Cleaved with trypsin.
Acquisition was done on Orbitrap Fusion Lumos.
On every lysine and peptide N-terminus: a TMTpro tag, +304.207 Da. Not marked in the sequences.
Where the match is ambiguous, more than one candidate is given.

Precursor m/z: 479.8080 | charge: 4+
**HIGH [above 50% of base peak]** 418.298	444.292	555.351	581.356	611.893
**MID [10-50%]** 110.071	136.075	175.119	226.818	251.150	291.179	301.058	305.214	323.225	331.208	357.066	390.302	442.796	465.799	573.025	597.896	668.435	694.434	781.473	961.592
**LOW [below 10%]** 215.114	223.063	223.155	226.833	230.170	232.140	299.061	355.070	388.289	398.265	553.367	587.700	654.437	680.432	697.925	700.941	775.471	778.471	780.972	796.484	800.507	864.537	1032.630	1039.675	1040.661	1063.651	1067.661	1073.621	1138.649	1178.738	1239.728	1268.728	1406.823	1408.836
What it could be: {"FKAPGLLHIVGR": "high"}
PTMs: only the fixed ones; Molecular formula: C78[13C]14H152N20[15N]4O19; Mass error: +0.6 ppm; Bonds covered: 10 of 11; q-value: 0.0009; Observed mass: 1915.203 Da; Order not fixed by the main ion series: F1-K2
Explained peaks:
175.119,y1
232.140,y2
331.208,y3
444.292,y4
581.356,y5
291.179,y5^2
694.434,y6
864.537,y8
961.592,y9
1032.630,y10
442.796,b2^2
555.351,b5^2
611.893,b6^2
668.435,b7^2
215.114,y2-NH3
223.155,internal LH-CO
251.150,internal LH
110.071,immonium H
305.214,tag ion